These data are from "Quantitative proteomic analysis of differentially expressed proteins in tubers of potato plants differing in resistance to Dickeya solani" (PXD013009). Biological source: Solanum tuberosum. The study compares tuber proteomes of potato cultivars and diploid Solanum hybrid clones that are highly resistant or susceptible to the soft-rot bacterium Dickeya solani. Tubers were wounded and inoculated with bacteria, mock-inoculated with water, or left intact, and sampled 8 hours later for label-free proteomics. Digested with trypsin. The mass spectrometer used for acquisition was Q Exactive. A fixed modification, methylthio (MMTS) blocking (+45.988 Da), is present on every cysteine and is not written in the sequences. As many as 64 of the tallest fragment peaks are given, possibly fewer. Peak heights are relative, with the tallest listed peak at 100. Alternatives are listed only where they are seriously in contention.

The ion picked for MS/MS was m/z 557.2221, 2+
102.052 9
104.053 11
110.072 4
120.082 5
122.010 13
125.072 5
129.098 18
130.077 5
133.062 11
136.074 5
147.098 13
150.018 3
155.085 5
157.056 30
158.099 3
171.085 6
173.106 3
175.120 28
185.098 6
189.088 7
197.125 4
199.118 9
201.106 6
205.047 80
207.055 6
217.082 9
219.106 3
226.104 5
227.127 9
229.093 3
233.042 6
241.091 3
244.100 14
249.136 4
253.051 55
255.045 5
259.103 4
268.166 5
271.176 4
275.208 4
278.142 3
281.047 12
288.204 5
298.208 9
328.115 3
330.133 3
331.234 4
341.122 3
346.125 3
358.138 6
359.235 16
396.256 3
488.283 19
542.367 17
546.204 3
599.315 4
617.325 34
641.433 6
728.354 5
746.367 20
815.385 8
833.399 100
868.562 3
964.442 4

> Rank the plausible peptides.
CMSEEEAIR, probability 99%

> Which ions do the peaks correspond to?
175.12 is y1 | 288.20 is y2 | 359.24 is y3 | 488.28 is y4 | 617.33 is y5 | 746.37 is y6 | 833.40 is y7 | 964.44 is y8 | 281.05 is b2 | 271.18 is y2-NH3 | 599.32 is y5-H2O | 728.35 is y6-H2O | 815.39 is y7-H2O | 122.01 is a1 | 253.05 is a2 | 189.09 is int(SE-CO) | 217.08 is int(SE) | 328.12 is int(SEE-H2O) | 330.13 is int(EEA) | 346.13 is int(SEE) | 104.05 is imm(M)